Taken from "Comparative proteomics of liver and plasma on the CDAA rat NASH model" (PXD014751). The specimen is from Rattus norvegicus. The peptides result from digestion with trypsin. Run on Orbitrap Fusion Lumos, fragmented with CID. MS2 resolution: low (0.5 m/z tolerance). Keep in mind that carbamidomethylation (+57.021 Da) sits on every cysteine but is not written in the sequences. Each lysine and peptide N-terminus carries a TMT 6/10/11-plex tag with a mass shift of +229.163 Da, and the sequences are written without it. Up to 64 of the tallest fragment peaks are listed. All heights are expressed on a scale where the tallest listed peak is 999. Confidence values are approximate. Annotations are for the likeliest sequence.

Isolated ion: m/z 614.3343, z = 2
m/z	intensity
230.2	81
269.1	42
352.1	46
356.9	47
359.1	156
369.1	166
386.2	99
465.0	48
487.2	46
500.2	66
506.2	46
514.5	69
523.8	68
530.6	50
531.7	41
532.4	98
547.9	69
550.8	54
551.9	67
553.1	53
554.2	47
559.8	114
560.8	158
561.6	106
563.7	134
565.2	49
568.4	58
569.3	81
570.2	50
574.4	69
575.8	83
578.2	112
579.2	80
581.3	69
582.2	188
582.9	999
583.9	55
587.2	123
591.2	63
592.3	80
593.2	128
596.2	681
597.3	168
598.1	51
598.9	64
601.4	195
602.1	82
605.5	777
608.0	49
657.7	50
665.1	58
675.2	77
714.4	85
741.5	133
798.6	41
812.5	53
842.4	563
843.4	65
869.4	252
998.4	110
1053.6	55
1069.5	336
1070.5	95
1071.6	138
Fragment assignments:
b1 359.1
y3-NH3 369.1
y3 386.2
b3 487.2
b4 601.4
precursor-H2O++ 605.5
b5 714.4
y6 741.5
y7 812.5
b6 842.4
b6 isotope 843.4
y8 869.4
b8 1053.6
Call: EGANIQPNR
Chance of being right: 0.99
Other candidates: none in contention
Monoisotopic mass: 1226.6570 Da | Error: -2.4 ppm | Intensity explained: 31% | Bonds covered: 7 of 8 | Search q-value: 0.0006 | From protein: Leucine-rich PPR motif-containing protein, mitochondrial (Lrpprc, Q5SGE0) | Protein positions: 188-196 | Peptide ends: one end was not made by the enzyme | Order taken from the database: P7-N8